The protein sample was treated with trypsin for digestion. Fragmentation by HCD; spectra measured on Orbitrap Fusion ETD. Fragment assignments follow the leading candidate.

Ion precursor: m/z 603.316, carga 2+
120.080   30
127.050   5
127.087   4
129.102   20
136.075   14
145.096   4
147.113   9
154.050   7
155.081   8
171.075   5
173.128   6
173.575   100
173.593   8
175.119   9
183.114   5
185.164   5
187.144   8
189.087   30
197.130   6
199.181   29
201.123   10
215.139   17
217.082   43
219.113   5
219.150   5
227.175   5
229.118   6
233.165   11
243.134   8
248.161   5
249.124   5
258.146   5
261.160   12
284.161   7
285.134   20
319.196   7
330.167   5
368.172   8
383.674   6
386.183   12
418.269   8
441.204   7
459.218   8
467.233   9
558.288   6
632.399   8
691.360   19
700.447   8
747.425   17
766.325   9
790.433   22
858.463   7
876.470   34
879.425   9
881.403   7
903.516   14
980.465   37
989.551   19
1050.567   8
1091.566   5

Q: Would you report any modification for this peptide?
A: No reportable modification.

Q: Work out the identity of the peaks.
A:
y1 +K	147.113
y2 +T	248.161
y3 +A	319.196
y4 +V	418.269
y6 +TI	632.399
y7 +D	747.425
y8 +E	876.470
y9 +I	989.551
b2 +SE	217.082
b3 +I	330.167
y1-18	129.102
y8-18	858.463
b4-18	441.204
a2	189.087

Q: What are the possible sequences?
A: SEIEDTIVATK (very strong)